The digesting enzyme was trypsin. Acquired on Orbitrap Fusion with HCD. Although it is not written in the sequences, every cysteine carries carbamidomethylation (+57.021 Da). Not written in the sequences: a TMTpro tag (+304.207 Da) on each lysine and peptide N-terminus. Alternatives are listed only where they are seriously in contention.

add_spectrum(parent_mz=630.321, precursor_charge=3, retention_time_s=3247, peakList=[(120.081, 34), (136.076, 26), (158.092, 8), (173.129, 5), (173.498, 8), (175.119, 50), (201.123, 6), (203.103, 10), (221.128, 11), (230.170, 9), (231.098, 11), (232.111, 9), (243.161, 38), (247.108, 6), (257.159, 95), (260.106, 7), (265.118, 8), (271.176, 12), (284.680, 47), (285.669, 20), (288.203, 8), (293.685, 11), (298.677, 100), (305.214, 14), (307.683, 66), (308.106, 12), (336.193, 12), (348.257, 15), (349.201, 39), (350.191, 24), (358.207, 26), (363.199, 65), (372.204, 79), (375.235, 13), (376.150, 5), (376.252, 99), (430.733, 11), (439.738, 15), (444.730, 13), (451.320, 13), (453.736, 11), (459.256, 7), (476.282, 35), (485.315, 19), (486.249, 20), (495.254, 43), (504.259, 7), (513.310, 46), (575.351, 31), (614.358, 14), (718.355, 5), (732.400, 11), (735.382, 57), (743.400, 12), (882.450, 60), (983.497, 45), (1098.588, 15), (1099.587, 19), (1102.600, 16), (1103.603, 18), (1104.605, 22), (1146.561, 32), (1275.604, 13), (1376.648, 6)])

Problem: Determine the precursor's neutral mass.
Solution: Taking the proton mass 1.00728 off the m/z and then multiplying by 3 gives 1887.941 Da.

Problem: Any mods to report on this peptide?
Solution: No reportable modification.

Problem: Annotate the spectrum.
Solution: 120.081 = immonium F | 136.076 = immonium Y | 158.092 = y1-NH3 | 173.129 = int. VT-CO | 175.119 = y1 | 201.123 = int. VT | 203.103 = int. TE-CO | 231.098 = int. TE | 232.111 = int. CV-CO | 247.108 = int. YT-H2O | 257.159 = b2^2 | 260.106 = int. CV | 265.118 = int. YT | 271.176 = y2-NH3 | 288.203 = y2 | 298.677 = b3-H2O^2 | 305.214 = tag ion | 307.683 = b3^2 | 308.106 = int. FC | 348.257 = a1 | 358.207 = y3-NH3 | 363.199 = b4-H2O^2 | 372.204 = b4^2 | 375.235 = y3 | 376.252 = b1 | 444.730 = b5-H2O^2 | 453.736 = b5^2 | 459.256 = y4-NH3 | 476.282 = y4 | 485.315 = a2 | 495.254 = b6-H2O^2 | 504.259 = b6^2 | 513.310 = b2 | 575.351 = y5 | 614.358 = b3 | 718.355 = y6-NH3 | 735.382 = y6 | 743.400 = b4 | 882.450 = y7 | 983.497 = y8 | 1146.561 = y9 | 1275.604 = y10 | 1376.648 = y11

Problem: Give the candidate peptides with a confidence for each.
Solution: AHTEYTFCVTSLR
How sure: 99%
Next best: none close

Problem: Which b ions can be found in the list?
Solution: b1, b2, b3, b4, b5 and b6.